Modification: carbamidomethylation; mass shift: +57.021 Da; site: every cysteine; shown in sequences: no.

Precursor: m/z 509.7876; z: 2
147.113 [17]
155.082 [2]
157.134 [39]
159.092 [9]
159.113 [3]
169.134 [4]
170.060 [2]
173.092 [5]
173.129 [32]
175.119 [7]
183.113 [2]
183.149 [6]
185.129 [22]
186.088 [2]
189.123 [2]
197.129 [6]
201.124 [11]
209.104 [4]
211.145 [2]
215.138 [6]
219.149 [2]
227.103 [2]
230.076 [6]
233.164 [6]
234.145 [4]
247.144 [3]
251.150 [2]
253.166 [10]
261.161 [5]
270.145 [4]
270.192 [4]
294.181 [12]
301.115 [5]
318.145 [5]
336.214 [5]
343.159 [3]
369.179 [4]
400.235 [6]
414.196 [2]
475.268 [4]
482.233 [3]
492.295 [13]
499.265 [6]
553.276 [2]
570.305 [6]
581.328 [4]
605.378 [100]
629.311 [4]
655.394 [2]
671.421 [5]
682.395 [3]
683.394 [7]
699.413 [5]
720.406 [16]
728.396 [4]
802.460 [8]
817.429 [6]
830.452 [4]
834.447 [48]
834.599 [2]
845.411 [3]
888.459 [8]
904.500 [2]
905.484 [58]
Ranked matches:
* IANDIRFLG, 99%
Mods: none | Chemical formula: C46H75N13O13 | Monoisotopic mass: 1017.5607 Da | Matched intensity: 61% | Backbone bonds with an ion: 6 of 8 | Neutral mass: 1017.561 Da
Peak labels: 189.123: y2 | 492.295: y4 | 605.378: y5 | 720.406: y6 | 834.447: y7 | 905.484: y8 | 185.129: b2 | 414.196: b4 | 830.452: b7 | 475.268: y4-NH3 | 888.459: y8-NH3 | 157.134: a2 | 802.460: a7 | 186.088: internal AN | 230.076: internal ND | 233.164: internal FL-CO | 261.161: internal FL | 270.192: internal IR | 301.115: internal AND | 343.159: internal NDI | 499.265: internal NDIR

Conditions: The sample material stems from Equus caballus. Digested with trypsin. Spectra were acquired by HCD fragmentation.